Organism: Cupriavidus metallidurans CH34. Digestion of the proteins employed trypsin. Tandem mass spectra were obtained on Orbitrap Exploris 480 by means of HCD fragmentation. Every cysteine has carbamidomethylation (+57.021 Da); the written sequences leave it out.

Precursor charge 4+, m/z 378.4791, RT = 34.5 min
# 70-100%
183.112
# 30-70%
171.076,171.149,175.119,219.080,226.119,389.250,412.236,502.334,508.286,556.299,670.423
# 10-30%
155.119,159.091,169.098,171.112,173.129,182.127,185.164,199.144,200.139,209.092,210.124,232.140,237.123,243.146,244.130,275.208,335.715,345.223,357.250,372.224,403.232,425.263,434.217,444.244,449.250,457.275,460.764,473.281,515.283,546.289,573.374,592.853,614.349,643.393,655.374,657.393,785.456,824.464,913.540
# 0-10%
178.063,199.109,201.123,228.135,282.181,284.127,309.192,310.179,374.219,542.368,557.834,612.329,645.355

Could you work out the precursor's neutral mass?
The neutral mass is 1509.887 Da, from (m/z − 1.00728) × 4.

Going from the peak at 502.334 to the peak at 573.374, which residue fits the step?
The step is 71.040; alanine (A) has residue mass 71.037 and matches it.

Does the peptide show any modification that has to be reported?
No, none to report.

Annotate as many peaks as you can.
275.208: y2, 389.250: y3, 502.334: y4, 573.374: y5, 670.423: y6, 335.715: y6++, 785.456: y7, 913.540: y8, 457.275: y8++, 592.853: y11++, 228.135: b2, 372.224: y3-NH3, 210.124: b2-H2O, 309.192: b3-H2O, 310.179: b3-NH3, 412.236: b8-H2O++, 460.764: b9-H2O++, 200.139: a2, 374.219: prec-NH3++++, 282.181: int(PAI), 444.244: int(SIKD)

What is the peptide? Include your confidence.
  QVVASIKDPAINKK [0.99]